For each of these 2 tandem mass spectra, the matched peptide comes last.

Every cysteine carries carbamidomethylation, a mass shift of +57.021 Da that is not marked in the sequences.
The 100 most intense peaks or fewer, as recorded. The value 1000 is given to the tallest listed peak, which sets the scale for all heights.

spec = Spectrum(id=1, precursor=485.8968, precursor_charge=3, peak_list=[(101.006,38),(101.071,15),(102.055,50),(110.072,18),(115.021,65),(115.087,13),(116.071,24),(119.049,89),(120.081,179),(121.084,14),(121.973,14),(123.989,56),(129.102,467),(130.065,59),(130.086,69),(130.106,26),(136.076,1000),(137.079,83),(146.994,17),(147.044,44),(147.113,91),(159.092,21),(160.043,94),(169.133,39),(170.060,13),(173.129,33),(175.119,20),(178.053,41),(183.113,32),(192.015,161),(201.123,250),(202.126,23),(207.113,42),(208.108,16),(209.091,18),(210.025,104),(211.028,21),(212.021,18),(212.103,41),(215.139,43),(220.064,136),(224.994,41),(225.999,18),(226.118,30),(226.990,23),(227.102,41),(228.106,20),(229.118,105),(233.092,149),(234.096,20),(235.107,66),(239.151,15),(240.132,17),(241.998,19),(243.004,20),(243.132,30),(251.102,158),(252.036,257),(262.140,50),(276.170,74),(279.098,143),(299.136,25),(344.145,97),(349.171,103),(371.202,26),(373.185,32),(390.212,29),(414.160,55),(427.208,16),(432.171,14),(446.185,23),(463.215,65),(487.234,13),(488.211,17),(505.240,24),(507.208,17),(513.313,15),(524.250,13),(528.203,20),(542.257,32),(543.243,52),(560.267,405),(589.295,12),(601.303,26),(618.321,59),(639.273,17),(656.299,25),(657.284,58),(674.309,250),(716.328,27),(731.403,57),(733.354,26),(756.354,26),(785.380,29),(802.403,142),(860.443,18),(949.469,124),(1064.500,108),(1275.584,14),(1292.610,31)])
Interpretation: YDLDFKNPNSDK
Estimated confidence: 99%
Formula: C64H94N16O23 | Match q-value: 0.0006 | Measured neutral mass: 1454.669 Da
Peaks accounted for: 147.113 (y1); 262.140 (y2); 349.171 (y3); 463.215 (y4); 560.267 (y5); 674.309 (y6); 802.403 (y7); 949.469 (y8); 1064.500 (y9); 589.295 (y10^2); 1292.610 (y11); 279.098 (b2); 507.208 (b4); 129.102 (y1-18); 130.086 (y1-17); 446.185 (y4-17); 542.257 (y5-18); 543.243 (y5-17); 656.299 (y6-18); 657.284 (y6-17); 785.380 (y7-17); 1275.584 (y11-17); 251.102 (a2); 201.123 (int(DL-28)); 212.103 (int(NP)); 229.118 (int(DL)); 276.170 (int(FK)); 299.136 (int(PNS)); 344.145 (int(DLD)); 390.212 (int(FKN)); 414.160 (int(PNSD)); 505.240 (int(DFKN)); 120.081 (Imm-F); 136.076 (Imm-Y); 121.084 (Imm-F isotope); 130.106 (y1-18 isotope); 137.079 (Imm-Y isotope); 202.126 (int(DL-28) isotope)

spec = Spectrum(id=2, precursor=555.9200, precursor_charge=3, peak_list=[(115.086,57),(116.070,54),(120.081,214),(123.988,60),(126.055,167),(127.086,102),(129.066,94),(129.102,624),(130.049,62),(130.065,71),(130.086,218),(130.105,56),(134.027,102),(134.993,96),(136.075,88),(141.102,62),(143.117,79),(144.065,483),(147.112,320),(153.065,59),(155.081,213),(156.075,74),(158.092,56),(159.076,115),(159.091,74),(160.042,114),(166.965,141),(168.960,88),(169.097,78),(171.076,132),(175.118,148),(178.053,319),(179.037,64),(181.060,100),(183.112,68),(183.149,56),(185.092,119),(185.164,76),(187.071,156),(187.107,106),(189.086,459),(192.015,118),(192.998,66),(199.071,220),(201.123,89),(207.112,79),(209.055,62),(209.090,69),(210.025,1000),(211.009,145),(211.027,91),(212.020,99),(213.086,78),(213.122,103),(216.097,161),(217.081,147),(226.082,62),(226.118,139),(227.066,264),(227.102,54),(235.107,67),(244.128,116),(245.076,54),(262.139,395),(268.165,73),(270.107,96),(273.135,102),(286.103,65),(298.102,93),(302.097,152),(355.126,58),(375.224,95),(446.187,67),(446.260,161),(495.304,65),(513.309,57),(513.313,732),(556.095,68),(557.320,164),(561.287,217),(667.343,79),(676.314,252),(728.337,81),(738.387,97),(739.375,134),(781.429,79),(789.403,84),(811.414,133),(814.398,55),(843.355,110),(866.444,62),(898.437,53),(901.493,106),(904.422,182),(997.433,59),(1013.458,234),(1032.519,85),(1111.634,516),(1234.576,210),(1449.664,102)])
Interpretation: DTSQSDKDLDDALDK
Estimated confidence: 99%
Formula: C66H108N18O32 | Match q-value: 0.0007 | Measured neutral mass: 1664.738 Da
Peaks accounted for: 147.112 (y1); 262.139 (y2); 375.224 (y3); 446.260 (y4); 561.287 (y5); 676.314 (y6); 789.403 (y7); 904.422 (y8); 1032.519 (y9); 1234.576 (y11); 1449.664 (y13); 217.081 (b2); 129.102 (y1-18); 130.086 (y1-17); 244.128 (y2-18); 199.071 (b2-18); 286.103 (b3-18); 189.086 (a2); 302.097 (int(DDA)); 446.187 (int(SDKD))

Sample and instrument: The sample derives from Homo sapiens. Proteolysis was carried out with trypsin. Instrument = Q Exactive Plus. Peaks come from MaxQuant's processed lists, in which most multiply charged fragments are given as 1+.